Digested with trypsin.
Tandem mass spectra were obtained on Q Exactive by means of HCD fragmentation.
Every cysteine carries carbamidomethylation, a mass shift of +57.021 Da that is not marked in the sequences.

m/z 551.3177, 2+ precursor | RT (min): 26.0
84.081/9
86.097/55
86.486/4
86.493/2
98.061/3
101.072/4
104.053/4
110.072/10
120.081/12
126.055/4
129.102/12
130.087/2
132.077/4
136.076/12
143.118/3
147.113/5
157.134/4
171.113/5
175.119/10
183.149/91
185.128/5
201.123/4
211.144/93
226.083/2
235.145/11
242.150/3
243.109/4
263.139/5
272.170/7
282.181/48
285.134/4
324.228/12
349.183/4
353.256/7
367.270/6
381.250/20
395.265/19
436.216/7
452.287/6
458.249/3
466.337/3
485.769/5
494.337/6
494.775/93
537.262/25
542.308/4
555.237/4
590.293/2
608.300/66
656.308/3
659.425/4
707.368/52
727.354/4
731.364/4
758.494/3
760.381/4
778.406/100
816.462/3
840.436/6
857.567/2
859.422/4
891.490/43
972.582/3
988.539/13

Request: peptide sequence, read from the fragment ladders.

The precursor at m/z 551.3177, charge 2+, has a neutral mass of 1100.621 Da.

With water plus a proton (19.018) as the starting point, the y ladder from the C-terminus reads:
y1 175.119: +156.101 = R
y3 349.183: +174.064 = possibly S + S
y4 436.216: +87.033 = S
y5 537.262: +101.046 = T
y6 608.300: +71.038 = A
y7 707.368: +99.068 = V
y8 778.406: +71.038 = A
y9 891.490: +113.084 = L/I
y10 988.539: +97.049 = P
Gap between the last y ion and the whole peptide (MH+): 113.09 = L/I

b ions in order from the N-terminus, measured from a proton (1.007):
b2 211.144: +210.137 = possibly L/I + P (order not shown)
b3 324.228: +113.084 = L/I
b4 395.265: +71.037 = A
b5 494.337: +99.072 = V

Putting the steps together: LPLAVATS<174.064>R. This is not a full sequence. Each L may be isoleucine.

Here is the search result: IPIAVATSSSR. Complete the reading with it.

SS accounts for the 174.064 gap (calc. 174.064).
Its calculated mass is 1100.619 Da, and the precursor gives 1100.621.

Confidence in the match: near certain
Assignments: 778.406 y8, 211.144 b2, 494.775 y10++, 183.149 a2, 608.300 y6, 86.097 immonium L/I, 707.368 y7, 282.181 int(PIA), 891.490 y9, 537.262 y5, 381.250 int(PIAV), 395.265 b4, 988.539 y10, 324.228 b3, 175.119 y1, 436.216 y4, 367.270 a4, 494.337 b5, 452.287 int(PIAVA), 485.769 y10-H2O++, 185.128 int(IA), 171.113 int(AV), 542.308 precursor-H2O++, 157.134 int(IA-CO), 349.183 y3, 143.118 int(AV-CO), 466.337 a5, 242.150 int(AVA), 590.293 y6-H2O